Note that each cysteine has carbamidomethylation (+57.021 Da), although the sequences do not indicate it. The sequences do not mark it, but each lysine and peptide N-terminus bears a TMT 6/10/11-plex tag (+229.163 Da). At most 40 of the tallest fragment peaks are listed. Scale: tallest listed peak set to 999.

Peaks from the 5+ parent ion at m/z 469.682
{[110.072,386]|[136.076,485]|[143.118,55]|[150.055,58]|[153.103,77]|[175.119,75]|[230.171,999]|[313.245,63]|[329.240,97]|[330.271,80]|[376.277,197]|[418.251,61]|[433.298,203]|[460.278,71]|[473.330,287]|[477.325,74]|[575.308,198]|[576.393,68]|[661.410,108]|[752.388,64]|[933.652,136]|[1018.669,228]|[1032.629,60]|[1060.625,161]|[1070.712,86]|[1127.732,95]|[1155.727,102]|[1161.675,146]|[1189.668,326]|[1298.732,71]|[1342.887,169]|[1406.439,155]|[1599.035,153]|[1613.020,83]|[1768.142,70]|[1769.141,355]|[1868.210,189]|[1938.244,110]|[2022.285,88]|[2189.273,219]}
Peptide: VMDQKEHKLN(+0.98)GK - probable, 95%
Elemental formula: C92[13C]16H182N22[15N]4O28S; Bonds covered: 9 of 11; Protein: Heterogeneous nuclear ribonucleoprotein D0 (HNRNPD, Q14103); Taxon: Homo sapiens; Order not fixed by the main ion series: Q4-K5, L9-N10
Matched peaks: {"376.277": "y1", "433.298": "y2", "661.410": "y4", "1018.669": "y5", "1155.727": "y6", "329.240": "b1", "460.278": "b2", "575.308": "b3", "1060.625": "b5", "1189.668": "b6", "1032.629": "a5", "1161.675": "a6", "110.072": "imm. H", "230.171": "cleaved tag"}

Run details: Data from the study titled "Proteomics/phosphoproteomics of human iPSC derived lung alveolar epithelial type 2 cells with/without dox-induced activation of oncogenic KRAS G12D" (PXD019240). Organism: Homo sapiens. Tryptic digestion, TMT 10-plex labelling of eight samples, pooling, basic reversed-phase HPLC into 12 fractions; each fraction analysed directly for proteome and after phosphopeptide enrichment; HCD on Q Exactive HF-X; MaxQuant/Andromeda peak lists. Sample details: strain: iPSC line with NKX2-1 GFP and SFTPC tdTomato reporters; material: iPSC-derived alveolar epithelial type 2 cells; genotype: doxycycline-inducible KRAS G12D in AAVS1; extract: whole proteome; tmt mix: doxycycline vs vehicle. Enzymatic digestion was performed using trypsin. Mass spectrometer: Q Exactive HF-X. Multiply charged fragments may be listed at their singly charged m/z, since the data were charge-deconvoluted.